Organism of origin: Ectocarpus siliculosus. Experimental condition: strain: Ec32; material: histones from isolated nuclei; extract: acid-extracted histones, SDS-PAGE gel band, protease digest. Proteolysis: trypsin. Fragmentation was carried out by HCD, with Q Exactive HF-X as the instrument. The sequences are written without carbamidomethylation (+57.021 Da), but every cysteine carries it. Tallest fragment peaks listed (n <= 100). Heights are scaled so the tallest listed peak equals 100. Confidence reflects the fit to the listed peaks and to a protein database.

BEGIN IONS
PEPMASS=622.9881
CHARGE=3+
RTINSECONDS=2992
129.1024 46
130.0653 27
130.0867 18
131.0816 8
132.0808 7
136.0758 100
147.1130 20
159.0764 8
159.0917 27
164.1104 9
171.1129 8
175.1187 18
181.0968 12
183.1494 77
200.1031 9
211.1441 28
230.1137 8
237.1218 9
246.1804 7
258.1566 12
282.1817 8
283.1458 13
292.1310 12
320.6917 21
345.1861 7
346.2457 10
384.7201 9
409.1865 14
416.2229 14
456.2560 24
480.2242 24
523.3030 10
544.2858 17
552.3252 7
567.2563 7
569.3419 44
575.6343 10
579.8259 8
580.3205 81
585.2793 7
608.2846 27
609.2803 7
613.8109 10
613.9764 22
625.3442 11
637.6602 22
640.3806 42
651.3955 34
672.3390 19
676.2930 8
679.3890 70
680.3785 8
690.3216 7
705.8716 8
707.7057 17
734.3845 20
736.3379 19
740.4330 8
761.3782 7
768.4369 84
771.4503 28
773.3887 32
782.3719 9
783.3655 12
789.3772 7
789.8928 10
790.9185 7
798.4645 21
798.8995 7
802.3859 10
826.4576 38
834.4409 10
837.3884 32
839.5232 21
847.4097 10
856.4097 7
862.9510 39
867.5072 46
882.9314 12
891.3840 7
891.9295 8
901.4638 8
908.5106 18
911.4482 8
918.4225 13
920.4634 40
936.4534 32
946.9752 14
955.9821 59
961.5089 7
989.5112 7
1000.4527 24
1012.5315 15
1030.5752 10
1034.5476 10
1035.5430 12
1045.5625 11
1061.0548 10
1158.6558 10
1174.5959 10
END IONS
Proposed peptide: RIADIAQVYTQQASM(ox)R
Probability: 99%
Mods: oxidation on M15 | Precursor mass error: +0.4 ppm | Matched intensity: 35% | Bond coverage: 11 of 15 | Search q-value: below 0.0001 | Protein: Proteasome subunit alpha type (Esi_0188_0013, D7FPB2) | Residues: 115-130 | Taxon: Ectocarpus siliculosus | Observed mass: 1865.942 Da | Order not fixed by the main ion series: R1-D4, S14-M15
Peak annotations: 136.08: imm. Y, 175.12: y1, 258.16: y2-CH4SO, 320.69: b6++, 345.19: y3-CH4SO, 384.72: b7++, 409.19: y3, 416.22: y4-CH4SO, 456.26: b4, 480.22: y4, 544.29: y5-CH4SO, 569.34: b5, 608.28: y5, 640.38: b6, 672.34: y6-CH4SO, 736.34: y6, 768.44: b7, 773.39: y7-CH4SO, 837.39: y7, 847.41: y15-NH3++, 867.51: b8, 936.45: y8-CH4SO, 1000.45: y8, 1030.58: b9